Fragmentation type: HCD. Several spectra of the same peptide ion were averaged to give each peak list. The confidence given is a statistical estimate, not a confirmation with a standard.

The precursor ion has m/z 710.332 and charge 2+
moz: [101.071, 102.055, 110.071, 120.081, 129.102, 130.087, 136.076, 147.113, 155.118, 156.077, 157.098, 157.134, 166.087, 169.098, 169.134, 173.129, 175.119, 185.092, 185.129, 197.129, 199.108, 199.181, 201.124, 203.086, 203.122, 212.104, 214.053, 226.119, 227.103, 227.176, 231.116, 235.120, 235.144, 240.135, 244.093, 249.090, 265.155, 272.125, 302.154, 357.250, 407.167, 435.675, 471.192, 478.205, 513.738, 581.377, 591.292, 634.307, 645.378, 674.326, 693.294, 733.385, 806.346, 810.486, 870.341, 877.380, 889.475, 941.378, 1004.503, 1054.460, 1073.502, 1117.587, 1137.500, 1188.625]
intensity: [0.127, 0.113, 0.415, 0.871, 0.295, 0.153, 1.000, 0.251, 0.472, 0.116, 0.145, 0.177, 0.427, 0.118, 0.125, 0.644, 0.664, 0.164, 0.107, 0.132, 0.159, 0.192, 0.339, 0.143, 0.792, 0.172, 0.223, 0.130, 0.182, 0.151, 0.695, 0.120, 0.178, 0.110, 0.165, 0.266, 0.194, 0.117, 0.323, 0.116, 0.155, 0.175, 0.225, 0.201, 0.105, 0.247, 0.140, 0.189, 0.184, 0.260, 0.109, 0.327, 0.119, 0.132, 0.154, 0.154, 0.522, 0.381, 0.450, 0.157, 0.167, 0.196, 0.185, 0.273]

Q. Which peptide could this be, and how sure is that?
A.
* TM(ox)NTPHGDAITVF (very strong)

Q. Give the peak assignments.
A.
| m/z | ion |
|---|---|
| 110.071 | imm H |
| 120.081 | imm F |
| 166.087 | y1 |
| 185.092 | b2-CH4SO |
| 244.093 | int. GDA |
| 249.090 | b2 |
| 265.155 | y2 |
| 407.167 | int. PHGD |
| 435.675 | b8(2+) |
| 471.192 | b9(2+) |
| 478.205 | int. PHGDA |
| 591.292 | int. PHGDAI |
| 806.346 | b8-CH4SO |
| 870.341 | b8 |
| 877.380 | b9-CH4SO |
| 941.378 | b9 |
| 1054.460 | b10 |
| 1137.500 | b11-H2O |

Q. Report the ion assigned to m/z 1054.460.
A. Assignment for m/z 1054.460: b10, i.e. the first 10 residues (TMNTPHGDAI), charge 1+.

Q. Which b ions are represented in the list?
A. b2, b8, b9 and b10.

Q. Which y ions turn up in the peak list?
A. y1 and y2.

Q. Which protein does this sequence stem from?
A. S-ribosylhomocysteine lyase (luxS, P45578), residues 24 to 36.